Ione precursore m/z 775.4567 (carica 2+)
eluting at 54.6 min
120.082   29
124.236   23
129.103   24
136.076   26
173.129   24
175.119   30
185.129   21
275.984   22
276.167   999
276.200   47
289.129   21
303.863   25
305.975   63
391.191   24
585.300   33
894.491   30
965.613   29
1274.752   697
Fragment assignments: y1+ (175.119), y2+ (276.167), y3+ (391.191), y5+ (585.300), b2+ (185.129), b9+ (965.613), b12+ (1274.752), y8-NH3+ (894.491)
Peptide: ALLEVLGRLPPDTR
Certainty: good
Could also be: n/a
Modified residues: none
Elemental formula: C69H120N20O20
Share of listed intensity explained: 86%
Bond coverage: 5 of 13
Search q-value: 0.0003
Residues whose order the peaks leave open: A1-L2, L3-L9

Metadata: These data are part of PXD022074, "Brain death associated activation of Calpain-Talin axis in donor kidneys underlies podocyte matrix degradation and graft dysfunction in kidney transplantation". The sample was sourced from Homo sapiens. Conditions of this sample: run type: fraction series; material: kidney cortex biopsy, pooled; fraction: gel slice 18. The proteins had been digested by trypsin. The spectra were recorded on Q Exactive HF.